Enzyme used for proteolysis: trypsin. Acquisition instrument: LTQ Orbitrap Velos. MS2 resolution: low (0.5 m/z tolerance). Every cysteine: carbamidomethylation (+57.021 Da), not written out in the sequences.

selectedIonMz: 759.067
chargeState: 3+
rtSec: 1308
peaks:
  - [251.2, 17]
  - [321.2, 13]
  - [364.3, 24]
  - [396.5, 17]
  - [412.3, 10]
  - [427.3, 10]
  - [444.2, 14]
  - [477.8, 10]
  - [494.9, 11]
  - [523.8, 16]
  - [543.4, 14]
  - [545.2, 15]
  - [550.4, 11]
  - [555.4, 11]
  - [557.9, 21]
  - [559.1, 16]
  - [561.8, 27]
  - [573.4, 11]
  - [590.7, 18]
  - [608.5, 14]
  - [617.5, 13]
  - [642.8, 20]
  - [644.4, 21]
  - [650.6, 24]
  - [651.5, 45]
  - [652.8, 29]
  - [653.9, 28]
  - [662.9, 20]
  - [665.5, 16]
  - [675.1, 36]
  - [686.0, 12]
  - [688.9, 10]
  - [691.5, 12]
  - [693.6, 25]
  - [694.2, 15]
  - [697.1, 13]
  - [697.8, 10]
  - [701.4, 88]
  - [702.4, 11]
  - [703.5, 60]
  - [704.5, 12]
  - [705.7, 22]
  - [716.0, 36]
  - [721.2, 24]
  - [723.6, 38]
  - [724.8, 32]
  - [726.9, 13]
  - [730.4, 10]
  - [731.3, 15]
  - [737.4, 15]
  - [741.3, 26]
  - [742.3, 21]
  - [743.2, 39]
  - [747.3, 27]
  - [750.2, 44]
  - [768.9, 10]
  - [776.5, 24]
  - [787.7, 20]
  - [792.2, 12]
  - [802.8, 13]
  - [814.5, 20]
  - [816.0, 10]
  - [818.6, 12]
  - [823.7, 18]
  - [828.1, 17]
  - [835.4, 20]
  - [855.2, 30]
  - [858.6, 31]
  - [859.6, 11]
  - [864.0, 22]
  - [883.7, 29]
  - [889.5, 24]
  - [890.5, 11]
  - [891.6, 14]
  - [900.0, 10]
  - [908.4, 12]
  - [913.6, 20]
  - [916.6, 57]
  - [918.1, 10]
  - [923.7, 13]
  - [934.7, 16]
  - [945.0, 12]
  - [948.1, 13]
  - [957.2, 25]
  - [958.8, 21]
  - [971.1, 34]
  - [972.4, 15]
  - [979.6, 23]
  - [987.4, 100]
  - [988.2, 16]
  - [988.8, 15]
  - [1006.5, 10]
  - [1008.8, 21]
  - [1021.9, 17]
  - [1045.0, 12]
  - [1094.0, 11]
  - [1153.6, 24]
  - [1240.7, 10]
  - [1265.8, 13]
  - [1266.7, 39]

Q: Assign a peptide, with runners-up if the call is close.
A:
  SSKEQALNLSSQLSVPKDTSR 99%

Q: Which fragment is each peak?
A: b_11 2+ 573.4; b_13 2+ 694.2; y_19 3+ or b_20 3+ 701.4; y_6 703.5; y_6 M+1 704.5; b_14 2+ 737.4; b_8 or y_16 2+ 858.6; y_8 889.5; y_8 M+1 890.5; b_18 2+ 957.2; y_18 2+ 987.4

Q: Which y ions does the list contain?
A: y6, y8 and y18.